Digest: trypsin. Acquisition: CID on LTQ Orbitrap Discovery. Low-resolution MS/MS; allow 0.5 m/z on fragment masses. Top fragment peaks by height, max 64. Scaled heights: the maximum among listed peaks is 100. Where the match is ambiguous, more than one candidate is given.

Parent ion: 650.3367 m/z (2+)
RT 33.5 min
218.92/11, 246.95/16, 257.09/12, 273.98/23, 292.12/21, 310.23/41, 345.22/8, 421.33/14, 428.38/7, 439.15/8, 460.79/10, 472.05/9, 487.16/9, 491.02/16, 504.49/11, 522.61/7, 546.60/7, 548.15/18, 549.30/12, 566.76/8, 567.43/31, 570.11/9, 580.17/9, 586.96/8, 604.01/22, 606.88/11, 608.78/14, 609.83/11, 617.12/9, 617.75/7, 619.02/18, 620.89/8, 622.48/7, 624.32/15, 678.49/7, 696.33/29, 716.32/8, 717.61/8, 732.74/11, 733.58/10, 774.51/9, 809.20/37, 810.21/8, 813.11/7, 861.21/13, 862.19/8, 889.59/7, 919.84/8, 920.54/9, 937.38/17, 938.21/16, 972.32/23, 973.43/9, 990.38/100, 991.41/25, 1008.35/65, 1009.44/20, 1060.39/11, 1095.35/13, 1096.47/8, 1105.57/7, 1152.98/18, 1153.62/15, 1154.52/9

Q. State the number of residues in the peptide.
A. 10 residues in total.

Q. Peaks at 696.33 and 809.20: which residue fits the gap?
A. The step is 112.87; leucine or isoleucine (L/I) has residue mass 113.08 and matches it.

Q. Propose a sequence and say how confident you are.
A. (+57.02)-FSAQLEKEYK 90%

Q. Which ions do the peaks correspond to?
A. 273.98 (b2-H2O), 292.12 (b2 or y2-H2O), 310.23 (y2), 345.22 (b3-H2O), 439.15 (y3), 491.02 (b4), 548.15 (y9 2+), 567.43 (y4), 604.01 (b5), 696.33 (y5), 716.32 (b6-NH3), 809.20 (y6), 810.21 (y6 13C), 861.21 (b7), 862.19 (b7 13C), 937.38 (y7), 972.32 (b8-H2O), 973.43 (b8-H2O 13C), 990.38 (b8), 991.41 (b8 13C), 1008.35 (y8), 1009.44 (y8 13C), 1095.35 (y9), 1096.47 (y9 13C), 1153.62 (b9), 1154.52 (b9 13C)

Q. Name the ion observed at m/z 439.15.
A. The peak at m/z 439.15 is y3: the last 3 residues (EYK), charge 1+.

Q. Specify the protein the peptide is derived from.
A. Glycogen phosphorylase, brain form (Pygb, Q8CI94), residues 546 to 555.